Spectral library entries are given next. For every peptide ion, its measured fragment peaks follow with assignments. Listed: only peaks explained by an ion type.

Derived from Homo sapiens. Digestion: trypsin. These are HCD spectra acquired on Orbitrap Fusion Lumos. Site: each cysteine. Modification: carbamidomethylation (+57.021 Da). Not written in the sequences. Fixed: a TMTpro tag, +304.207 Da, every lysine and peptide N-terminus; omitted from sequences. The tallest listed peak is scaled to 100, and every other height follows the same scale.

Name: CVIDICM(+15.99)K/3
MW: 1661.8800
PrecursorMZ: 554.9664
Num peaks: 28
201.123 8 ID-CO internal
229.118 9 ID internal
267.682 6 y2-CH4SO^2
274.122 2 IC internal
299.681 2 y2^2
305.214 12 tag ion
308.073 2 CM(+15.99) internal
328.186 2 VID internal
347.697 7 y3-CH4SO^2
379.697 16 y3^2
437.250 2 a1
451.320 42 y1
465.245 39 b1
534.357 25 y2-CH4SO
536.319 9 a2
564.313 55 b2
598.355 23 y2
649.403 3 a3
677.397 17 b3
694.387 22 y3-CH4SO
758.386 17 y3
792.424 100 b4
807.471 2 y4-CH4SO
871.470 1 y4
877.514 2 a5
905.508 11 b5
922.498 4 y5-CH4SO
986.496 3 y5
Confidence in the match: firm, 99%

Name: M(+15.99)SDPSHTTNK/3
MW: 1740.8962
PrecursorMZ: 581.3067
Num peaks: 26
110.071 84 Imm-H
304.140 8 PSH-H2O internal
305.214 17 tag ion
322.151 7 PSH internal
443.757 24 y5-H2O^2
451.320 29 y1
452.251 8 b1
452.762 22 y5^2
487.273 6 y6-H2O^2
488.229 11 b6^2
529.750 8 b7-H2O^2
535.799 28 y7-H2O^2
538.754 10 b7^2
544.805 39 y7^2
559.972 9 prec-CH4SO^3
565.363 34 y2
575.303 11 prec-H2O^3
590.311 100 b3-CH4SO
654.309 80 b3
666.411 64 y3
749.448 6 y4-H2O
767.458 67 y4
774.395 27 b5-CH4SO
820.382 10 b5-H2O
838.394 35 b5
1088.598 8 y7
Confidence in the match: firm, 99%

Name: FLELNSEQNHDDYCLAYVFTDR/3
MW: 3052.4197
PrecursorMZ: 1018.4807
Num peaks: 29
110.071 37 Imm-H
136.076 16 Imm-Y
175.119 100 y1
391.193 27 y3
452.282 31 b1
538.261 55 y4
637.329 39 y5
694.409 93 b3
800.391 44 y6
807.493 50 b4
816.399 20 b11^2
816.907 25 b11^2 M+1
865.403 19 b12-NH3^2
871.429 78 y7
873.917 26 b12^2
874.418 37 b12^2 M+1
921.535 52 b5
984.513 30 y8
1008.565 22 b6
1012.810 44 prec-NH3^3
1137.614 36 b7
1144.543 53 y9
1307.605 43 y10
1308.609 44 y10 M+1
1379.717 21 b9
1422.639 33 y11
1423.640 38 y11 M+1
1537.659 62 y12
1538.666 71 y12 M+1
Confidence in the match: firm, 99%

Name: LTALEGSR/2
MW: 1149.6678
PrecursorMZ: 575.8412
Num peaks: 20
158.092 22 y1-NH3
175.119 52 y1
245.124 13 y2-NH3
302.145 24 y3-NH3
305.214 34 tag ion
319.172 100 y3
390.303 18 a1
418.298 39 b1
431.188 10 y4-NH3
448.214 9 y4
519.346 23 b2
561.298 9 y5
566.835 25 prec-H2O^2
590.383 60 b3
632.335 14 y6
675.471 7 a4
703.466 50 b4
733.382 39 y7
832.508 42 b5
889.529 14 b6
Confidence in the match: firm, 99%

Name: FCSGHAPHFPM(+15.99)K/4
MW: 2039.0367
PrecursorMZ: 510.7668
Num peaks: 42
110.071 100 Imm-H
120.081 94 Imm-F
207.124 74 PH-CO internal
209.103 7 HA internal
235.119 64 PH internal
245.095 9 PM(+15.99) internal
257.139 12 HF-CO internal
267.682 11 y2-CH4SO^2
285.134 12 HF internal
299.681 6 y2^2
305.214 26 tag ion
306.156 14 HAP internal
316.208 58 y3-CH4SO^2
348.207 99 y3^2
382.187 14 PHF internal
400.196 8 b8^3
421.742 7 y4^2
424.288 9 a1
447.216 84 b5^2
451.320 69 y1
452.283 45 b1
473.730 6 b6-H2O^2
482.735 71 b6^2
531.261 17 b7^2
534.357 64 y2-CH4SO
538.797 9 y6^2
574.316 6 y7^2
598.355 37 y2
599.791 58 b8^2
612.313 20 b2
631.409 87 y3-CH4SO
671.352 6 y9^2
673.325 8 b9^2
695.408 50 y3
699.345 16 b3
756.366 66 b4
778.478 13 y4-CH4SO
842.476 7 y4
865.430 15 a5
893.425 48 b5
936.467 15 a6
964.462 65 b6
Confidence in the match: firm, 99%

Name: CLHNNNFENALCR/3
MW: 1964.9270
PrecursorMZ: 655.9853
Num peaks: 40
110.071 89 Imm-H
120.081 9 Imm-F
175.119 31 y1
252.109 13 HN internal
318.123 24 y2-NH3
335.149 20 y2
358.197 52 b3^2
415.219 46 b4^2
437.251 10 a1
448.233 17 y3
463.728 11 b5-NH3^2
465.245 89 b1
472.241 31 b5^2
519.270 22 y4
520.749 18 b6-NH3^2
529.262 30 b6^2
550.334 26 a2
578.329 100 b2
602.796 12 b7^2
616.286 10 y5-NH3
633.313 50 y5
650.308 16 prec-NH3^3
650.642 36 prec-NH3^3 M+1
667.318 7 b8^2
687.393 12 a3
694.810 7 y11^2
715.388 23 b3
715.825 8 b9-NH3^2
724.339 7 b9^2
724.839 8 b9^2 M+1
744.345 11 y6-H2O
762.356 57 y6
909.425 47 y7
1006.442 11 y8-NH3
1023.467 37 y8
1120.484 13 y9-NH3
1137.510 42 y9
1234.528 25 y10-NH3
1251.554 45 y10
1388.614 8 y11
Confidence in the match: firm, 99%